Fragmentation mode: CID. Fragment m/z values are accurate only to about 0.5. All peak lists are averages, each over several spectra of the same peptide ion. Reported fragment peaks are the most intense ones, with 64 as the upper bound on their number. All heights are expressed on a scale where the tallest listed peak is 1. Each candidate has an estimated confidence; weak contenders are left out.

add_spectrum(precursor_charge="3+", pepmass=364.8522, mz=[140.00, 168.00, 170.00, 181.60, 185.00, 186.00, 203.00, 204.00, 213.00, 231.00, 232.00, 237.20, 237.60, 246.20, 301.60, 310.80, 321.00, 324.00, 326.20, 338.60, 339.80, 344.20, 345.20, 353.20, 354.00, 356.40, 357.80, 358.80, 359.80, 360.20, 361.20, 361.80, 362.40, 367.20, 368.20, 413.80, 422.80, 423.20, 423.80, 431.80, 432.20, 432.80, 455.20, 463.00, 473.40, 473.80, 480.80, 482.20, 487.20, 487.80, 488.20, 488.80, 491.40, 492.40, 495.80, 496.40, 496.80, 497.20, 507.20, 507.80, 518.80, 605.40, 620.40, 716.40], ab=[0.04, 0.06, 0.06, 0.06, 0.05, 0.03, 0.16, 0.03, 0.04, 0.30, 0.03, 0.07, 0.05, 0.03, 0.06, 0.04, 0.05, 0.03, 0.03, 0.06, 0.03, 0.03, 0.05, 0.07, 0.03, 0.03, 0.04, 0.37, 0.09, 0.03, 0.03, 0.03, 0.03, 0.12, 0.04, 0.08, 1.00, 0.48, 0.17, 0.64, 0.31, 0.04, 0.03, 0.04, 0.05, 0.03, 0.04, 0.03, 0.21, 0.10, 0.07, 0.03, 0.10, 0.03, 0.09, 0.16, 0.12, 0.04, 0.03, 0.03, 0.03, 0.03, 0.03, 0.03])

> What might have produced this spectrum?
TEELEESKK (99%)

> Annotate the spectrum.
203.00 [a2]; 231.00 [b2]; 358.80 [prec-H2O+++]; 360.20 [b3]; 367.20 [y6++]; 422.80 [y7-H2O++]; 431.80 [y7++]; 487.20 [y8-H2O++]; 491.40 [y4]; 492.40 [y4 isotope]; 496.40 [y8++]; 620.40 [y5]

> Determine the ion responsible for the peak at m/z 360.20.
m/z 360.20 represents b3, namely the first 3 residues (TEE), charge 1+.

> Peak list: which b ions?
b2 and b3.

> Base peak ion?
m/z 422.80 represents y7-H2O++, namely the last 7 residues (ELEESKK), charge 2+ after loss of water.